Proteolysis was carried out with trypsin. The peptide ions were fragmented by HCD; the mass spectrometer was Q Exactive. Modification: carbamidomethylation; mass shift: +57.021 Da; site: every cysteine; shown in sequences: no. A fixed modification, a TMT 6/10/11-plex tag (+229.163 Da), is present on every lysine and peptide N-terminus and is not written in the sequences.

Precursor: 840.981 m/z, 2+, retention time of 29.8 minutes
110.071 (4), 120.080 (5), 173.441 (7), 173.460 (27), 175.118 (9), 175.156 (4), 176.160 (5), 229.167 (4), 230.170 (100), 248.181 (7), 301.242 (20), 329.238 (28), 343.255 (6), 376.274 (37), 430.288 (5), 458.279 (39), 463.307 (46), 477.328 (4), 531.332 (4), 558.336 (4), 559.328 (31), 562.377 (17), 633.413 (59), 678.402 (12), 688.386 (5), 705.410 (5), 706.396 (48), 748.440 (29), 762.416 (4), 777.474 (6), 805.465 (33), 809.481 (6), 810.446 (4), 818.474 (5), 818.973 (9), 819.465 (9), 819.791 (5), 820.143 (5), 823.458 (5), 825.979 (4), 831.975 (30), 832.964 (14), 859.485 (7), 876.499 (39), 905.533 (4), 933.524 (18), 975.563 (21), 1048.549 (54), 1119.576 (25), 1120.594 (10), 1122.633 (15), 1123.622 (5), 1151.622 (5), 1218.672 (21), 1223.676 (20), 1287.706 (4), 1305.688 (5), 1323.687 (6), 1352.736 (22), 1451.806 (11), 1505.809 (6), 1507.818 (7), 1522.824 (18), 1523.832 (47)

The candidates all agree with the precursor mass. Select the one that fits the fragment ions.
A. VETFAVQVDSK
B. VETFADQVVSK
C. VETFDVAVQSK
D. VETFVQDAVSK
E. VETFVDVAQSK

Option: D; peptide: VETFVQDAVSK. Matched b and y ion counts: 14 for A, 14 for B, 12 for C, 18 for D and 14 for E.

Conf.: 99%
Fragment ions: immonium F (120.080), cleaved tag (230.170), a1 (301.242), b1 (329.238), y1 (376.274), a2 (430.288), b2 (458.279), y2 (463.307), a3 (531.332), b3 (559.328), y3 (562.377), y4 (633.413), a4 (678.402), b4-H2O (688.386), b4 (706.396), y5 (748.440), a5 (777.474), b5 (805.465), prec-H2O++ (831.975), y6 (876.499), a6 (905.533), b6 (933.524), y7 (975.563), b7 (1048.549), y8 (1122.633), y9 (1223.676), b10 (1305.688), y10 (1352.736)